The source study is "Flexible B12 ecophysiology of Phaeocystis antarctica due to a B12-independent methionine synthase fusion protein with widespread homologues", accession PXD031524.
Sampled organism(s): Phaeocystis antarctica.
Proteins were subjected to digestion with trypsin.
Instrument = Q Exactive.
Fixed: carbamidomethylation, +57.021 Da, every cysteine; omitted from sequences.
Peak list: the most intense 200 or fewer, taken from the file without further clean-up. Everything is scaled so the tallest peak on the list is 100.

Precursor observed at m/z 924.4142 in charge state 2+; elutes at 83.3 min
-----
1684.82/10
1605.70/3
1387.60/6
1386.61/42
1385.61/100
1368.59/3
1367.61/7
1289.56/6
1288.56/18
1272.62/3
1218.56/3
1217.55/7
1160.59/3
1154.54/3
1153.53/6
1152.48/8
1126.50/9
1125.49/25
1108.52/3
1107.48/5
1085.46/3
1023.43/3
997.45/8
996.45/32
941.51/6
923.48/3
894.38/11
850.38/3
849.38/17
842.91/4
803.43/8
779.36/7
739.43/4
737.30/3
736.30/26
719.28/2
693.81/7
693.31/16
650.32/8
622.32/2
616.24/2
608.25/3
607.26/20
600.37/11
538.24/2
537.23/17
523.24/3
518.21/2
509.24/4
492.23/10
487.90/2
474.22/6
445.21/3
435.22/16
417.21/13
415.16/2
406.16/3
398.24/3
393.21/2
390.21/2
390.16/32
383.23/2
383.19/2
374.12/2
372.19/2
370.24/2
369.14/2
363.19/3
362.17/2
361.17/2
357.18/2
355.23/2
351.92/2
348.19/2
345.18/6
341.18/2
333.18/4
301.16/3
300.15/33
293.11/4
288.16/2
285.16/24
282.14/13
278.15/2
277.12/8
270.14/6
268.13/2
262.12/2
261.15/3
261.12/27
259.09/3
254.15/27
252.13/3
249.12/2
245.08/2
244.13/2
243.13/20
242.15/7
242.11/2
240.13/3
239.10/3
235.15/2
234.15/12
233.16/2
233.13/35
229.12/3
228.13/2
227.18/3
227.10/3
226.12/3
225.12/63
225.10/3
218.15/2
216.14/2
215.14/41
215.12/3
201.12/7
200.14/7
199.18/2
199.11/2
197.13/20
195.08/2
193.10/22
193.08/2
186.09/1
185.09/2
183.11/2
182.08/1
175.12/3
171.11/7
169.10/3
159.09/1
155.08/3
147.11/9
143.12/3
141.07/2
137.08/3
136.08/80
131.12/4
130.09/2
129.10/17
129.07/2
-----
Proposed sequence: ELGYPYEFIEDEESK - 99%
Modified residues: none
Elemental formula: C84H118N16O31
Monoisotopic mass: 1846.8149 Da
Share of listed intensity explained: 68%
Order taken from the database: E1-L2
Peak labels: [(147.11, "y1"), (234.15, "y2"), (363.19, "y3"), (492.23, "y4"), (607.26, "y5"), (736.30, "y6"), (849.38, "y7"), (996.45, "y8"), (1125.49, "y9"), (1288.56, "y10"), (1385.61, "y11"), (693.31, "y11^2"), (1605.70, "y13"), (243.13, "b2"), (300.15, "b3"), (129.10, "y1-H2O"), (130.09, "y1-NH3"), (345.18, "y3-H2O"), (474.22, "y4-H2O"), (1107.48, "y9-H2O"), (1368.59, "y11-NH3"), (225.12, "b2-H2O"), (282.14, "b3-H2O"), (445.21, "b4-H2O"), (215.14, "a2"), (143.12, "int LG-CO"), (171.11, "int LG"), (233.13, "int YP-CO"), (245.08, "int ED"), (249.12, "int EF-CO"), (259.09, "int EE"), (261.12, "int YP"), (277.12, "int EF"), (293.11, "int YE"), (374.12, "int EDE"), (390.16, "int PYE"), (537.23, "int PYEF"), (650.32, "int PYEFI"), (779.36, "int PYEFIE"), (136.08, "imm(Y)"), (137.08, "imm(Y) M+1"), (216.14, "a2 M+1"), (226.12, "b2-H2O M+1"), (262.12, "int YP M+1"), (301.16, "b3 M+1"), (538.24, "int PYEF M+1"), (693.81, "y11^2 M+1"), (737.30, "y6 M+1"), (997.45, "y8 M+1"), (1126.50, "y9 M+1"), (1289.56, "y10 M+1"), (1386.61, "y11 M+1"), (1387.60, "y11 M+2")]